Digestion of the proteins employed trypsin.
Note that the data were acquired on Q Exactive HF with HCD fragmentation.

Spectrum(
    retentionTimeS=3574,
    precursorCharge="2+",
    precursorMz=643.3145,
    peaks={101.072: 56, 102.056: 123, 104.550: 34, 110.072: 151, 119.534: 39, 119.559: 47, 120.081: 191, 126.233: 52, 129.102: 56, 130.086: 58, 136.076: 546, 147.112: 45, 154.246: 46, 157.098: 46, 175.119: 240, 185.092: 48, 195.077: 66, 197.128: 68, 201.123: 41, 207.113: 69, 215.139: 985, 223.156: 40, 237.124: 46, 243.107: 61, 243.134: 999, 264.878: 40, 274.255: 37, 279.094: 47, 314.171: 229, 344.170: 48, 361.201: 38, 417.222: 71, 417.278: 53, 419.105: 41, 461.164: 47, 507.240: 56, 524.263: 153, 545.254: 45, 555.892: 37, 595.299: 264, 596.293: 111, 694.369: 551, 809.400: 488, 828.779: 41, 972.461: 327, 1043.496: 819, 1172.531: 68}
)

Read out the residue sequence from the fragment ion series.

The neutral mass of the precursor (m/z 643.3145, 2+) is 1284.614 Da.

y ladder (C-terminus first), start = water + proton (19.018):
y1 175.119: +156.101 = R
y2 361.201: +186.082 = W
y3 524.263: +163.062 = Y
y4 595.299: +71.036 = A
y5 694.369: +99.070 = V
y6 809.400: +115.031 = D
y7 972.461: +163.061 = Y
y8 1043.496: +71.035 = A
y9 1172.531: +129.035 = E
Taking the last y ion from MH+ leaves 113.09 = L/I

b series, read from the N-terminus, starting from a proton (1.007):
b2 243.134: +242.127 = a gap that fits E + L/I, or K + N (order open)
b3 314.171: +71.037 = A

The matched peptide reads LEAYDVAYWR and has a calculated mass of 1284.614 Da. Note that the steps do not separate L from I.

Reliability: 99%
Marked peaks:
102.056 imm E
136.076 imm Y
175.119 y1
215.139 a2
243.134 b2
314.171 b3
344.170 y2-NH3
361.201 y2
507.240 y3-NH3
524.263 y3
595.299 y4
694.369 y5
809.400 y6
972.461 y7
1043.496 y8
1172.531 y9